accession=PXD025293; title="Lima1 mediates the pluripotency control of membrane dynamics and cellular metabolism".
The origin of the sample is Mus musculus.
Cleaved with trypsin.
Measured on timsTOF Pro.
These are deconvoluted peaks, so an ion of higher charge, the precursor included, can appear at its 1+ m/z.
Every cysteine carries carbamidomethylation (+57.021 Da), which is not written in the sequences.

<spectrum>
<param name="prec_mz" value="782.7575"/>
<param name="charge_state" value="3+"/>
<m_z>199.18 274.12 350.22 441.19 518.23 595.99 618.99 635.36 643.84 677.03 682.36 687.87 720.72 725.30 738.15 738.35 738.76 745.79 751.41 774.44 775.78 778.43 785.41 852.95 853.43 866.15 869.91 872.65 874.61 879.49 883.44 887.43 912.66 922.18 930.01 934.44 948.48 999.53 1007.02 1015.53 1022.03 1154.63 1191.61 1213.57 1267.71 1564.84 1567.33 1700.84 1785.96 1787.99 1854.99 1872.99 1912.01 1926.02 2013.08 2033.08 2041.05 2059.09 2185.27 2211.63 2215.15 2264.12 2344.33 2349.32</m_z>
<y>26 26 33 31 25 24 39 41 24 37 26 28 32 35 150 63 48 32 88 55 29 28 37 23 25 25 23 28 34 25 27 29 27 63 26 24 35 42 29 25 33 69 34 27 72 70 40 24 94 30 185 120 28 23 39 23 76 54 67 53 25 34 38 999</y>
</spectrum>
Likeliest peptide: VLHADVAPTHILYAVNASWVGL [highly likely]
Molecular formula: C110H168N28O29 | Theoretical neutral mass: 2345.2532 Da | Precursor mass error: -1.1 ppm | Share of listed intensity explained: 24% | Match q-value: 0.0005 | Protein: Polynucleotide 5'-hydroxyl-kinase NOL9 (Nol9, Q3TZX8) | Location: 576-597 | Precursor neutral mass: 2345.251 Da | Cleavage: one end was not made by the enzyme | Stretches of unproven order: V1-H3, D5-V6, A7-I11, Y13-A14, V15-A17, V20-G21
Labelled peaks:
350.22 b3
635.36 b6
751.41 b14 2+
1154.63 b11
1267.71 b12
1785.96 b17
1854.99 b18-H2O
1872.99 b18
1926.02 y18
2041.05 b19-H2O
2059.09 b19
2215.15 b21